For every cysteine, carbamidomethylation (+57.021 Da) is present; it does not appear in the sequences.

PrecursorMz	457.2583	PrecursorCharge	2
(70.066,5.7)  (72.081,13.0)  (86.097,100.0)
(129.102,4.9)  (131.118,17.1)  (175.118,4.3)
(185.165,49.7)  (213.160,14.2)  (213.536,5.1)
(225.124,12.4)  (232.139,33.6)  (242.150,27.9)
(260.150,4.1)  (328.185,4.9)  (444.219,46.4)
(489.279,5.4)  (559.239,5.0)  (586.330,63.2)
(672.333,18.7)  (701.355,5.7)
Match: LVDPGSGIR 50%; else IVDPGSGIR 50%
Mass alone cannot separate the I and L versions.
Ions assigned (top candidate): 70.07: immonium P, 72.08: immonium V, 86.10: immonium L/I, 175.12: y1, 185.17: a2, 213.16: b2, 328.19: b3, 489.28: y5, 586.33: y6, 701.36: y7

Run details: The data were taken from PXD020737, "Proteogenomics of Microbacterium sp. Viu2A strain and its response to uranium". Sample origin: Microbacterium sp. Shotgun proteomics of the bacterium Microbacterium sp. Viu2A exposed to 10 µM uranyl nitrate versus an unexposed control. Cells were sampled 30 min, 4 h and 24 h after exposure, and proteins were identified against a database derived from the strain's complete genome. Experimental condition: strain: Viu2A. Proteins were cut into peptides with trypsin. The mass spectrometer was Q Exactive HF.